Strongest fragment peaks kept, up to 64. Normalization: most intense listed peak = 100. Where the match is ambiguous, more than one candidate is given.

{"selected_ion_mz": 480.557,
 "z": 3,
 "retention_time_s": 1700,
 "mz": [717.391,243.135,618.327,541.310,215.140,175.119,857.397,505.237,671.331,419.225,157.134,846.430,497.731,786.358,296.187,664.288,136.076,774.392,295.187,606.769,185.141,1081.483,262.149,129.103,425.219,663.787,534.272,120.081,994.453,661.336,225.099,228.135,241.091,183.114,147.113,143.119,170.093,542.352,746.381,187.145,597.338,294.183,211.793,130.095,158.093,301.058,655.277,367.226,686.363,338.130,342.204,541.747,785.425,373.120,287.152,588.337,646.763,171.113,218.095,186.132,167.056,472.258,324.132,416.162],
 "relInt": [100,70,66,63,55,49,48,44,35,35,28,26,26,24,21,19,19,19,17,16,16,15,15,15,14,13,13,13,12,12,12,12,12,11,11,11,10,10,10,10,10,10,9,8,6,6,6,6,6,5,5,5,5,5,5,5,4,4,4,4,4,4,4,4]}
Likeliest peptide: INMSHADHDLMR - 0.99
Modified residues: none
Chemical formula: C58H94N20O19S2
Theoretical neutral mass: 1438.6446 Da
Bond coverage: 9 of 11
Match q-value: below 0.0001
From protein: Pyruvate kinase (pyk, Q57BD3)
Position in protein: 36-47
Observed mass: 1438.649 Da
Peak labels: y1-NH3 158.093 | y1 175.119 | b2 228.135 | internal HAD 324.132 | y8++ 497.731 | y4 534.272 | y10++ 606.769 | y11-NH3++ 655.277 | y11++ 663.787 | y11++ iso1 664.288 | y5 671.331 | y6 786.358 | y7 857.397 | y8 994.453 | y9 1081.483
Likely co-fragmented peptide: LEVINESR (2+, m/z 480.26): b2 243.135 | b3 342.204 | y4 505.237 | y6 717.391 | y7 846.430

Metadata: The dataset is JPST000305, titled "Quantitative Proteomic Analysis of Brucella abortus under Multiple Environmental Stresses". Taxonomy: Brucella abortus. Enzyme: trypsin. MS instrument: Q Exactive.